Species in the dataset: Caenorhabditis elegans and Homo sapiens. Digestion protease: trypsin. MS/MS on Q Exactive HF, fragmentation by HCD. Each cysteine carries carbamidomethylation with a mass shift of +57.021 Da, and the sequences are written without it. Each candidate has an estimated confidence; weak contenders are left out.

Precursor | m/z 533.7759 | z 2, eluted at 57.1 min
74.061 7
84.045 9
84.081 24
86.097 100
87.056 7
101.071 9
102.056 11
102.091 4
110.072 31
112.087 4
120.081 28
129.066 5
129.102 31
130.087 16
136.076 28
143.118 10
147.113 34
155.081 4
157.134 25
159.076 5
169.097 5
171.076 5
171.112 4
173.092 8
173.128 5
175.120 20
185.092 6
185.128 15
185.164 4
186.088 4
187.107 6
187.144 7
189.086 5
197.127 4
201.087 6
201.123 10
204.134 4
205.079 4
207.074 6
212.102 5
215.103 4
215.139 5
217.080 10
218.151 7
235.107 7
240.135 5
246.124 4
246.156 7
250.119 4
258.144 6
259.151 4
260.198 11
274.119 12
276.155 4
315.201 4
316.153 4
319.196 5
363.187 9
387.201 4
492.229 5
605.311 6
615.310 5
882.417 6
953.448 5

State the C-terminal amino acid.
Lysine, written K.

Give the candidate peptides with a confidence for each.
LANYLESEK
Chance of being right: 99%

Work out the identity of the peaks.
m/z 84.045: imm. E-H2O
m/z 84.081: imm. K-NH3
m/z 86.097: imm. L/I
m/z 87.056: imm. N
m/z 102.056: imm. E
m/z 129.102: y1-H2O
m/z 130.087: y1-NH3
m/z 136.076: imm. Y
m/z 147.113: y1
m/z 157.134: a2
m/z 185.128: b2
m/z 258.144: y2-H2O
m/z 276.155: y2
m/z 363.187: y3
m/z 492.229: y4
m/z 605.311: y5
m/z 882.417: y7
m/z 953.448: y8

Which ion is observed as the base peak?
m/z 86.097 is due to imm. L/I, that is, the immonium ion of leucine or isoleucine.

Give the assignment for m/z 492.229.
That's y4 at m/z 492.229, in other words the last 4 residues (ESEK), charge 1+.